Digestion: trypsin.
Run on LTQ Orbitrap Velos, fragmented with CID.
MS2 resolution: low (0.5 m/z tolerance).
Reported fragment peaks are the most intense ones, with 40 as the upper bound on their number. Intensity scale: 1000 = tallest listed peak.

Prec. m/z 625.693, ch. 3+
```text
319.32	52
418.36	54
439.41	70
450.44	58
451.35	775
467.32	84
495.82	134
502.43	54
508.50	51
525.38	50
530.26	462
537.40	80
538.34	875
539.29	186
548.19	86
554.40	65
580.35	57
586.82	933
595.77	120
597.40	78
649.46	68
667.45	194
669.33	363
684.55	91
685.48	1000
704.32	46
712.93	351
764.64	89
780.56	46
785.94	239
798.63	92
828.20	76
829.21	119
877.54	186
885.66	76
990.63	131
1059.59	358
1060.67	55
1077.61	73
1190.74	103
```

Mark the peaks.
439.41 is b5²⁺; 451.35 is y1; 495.82 is b6²⁺; 530.26 is b7-H2O²⁺ or b2-H2O; 538.34 is y2; 539.29 is y2 iso1; 586.82 is b8-H2O²⁺; 595.77 is b8²⁺; 667.45 is y3-H2O; 669.33 is b9²⁺; 685.48 is y3; 712.93 is b10²⁺; 764.64 is b4; 780.56 is y4-H2O; 798.63 is y4; 877.54 is b5; 885.66 is y5; 990.63 is b6; 1059.59 is b7-H2O; 1077.61 is b7; 1190.74 is b8

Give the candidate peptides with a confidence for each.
{"(itraq8)-NESEILSLFSK(itraq8)": "very high, 99%"}

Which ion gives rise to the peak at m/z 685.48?
That peak, m/z 685.48, is y3: the last 3 residues (FSK), charge 1+.

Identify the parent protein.
Asparagine synthetase domain-containing protein 1 (Asnsd1, A6INT9, Rattus norvegicus), residues 104 to 114 (other genes whose proteins hold it: 1).

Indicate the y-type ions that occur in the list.
y1, y2, y3, y4 and y5.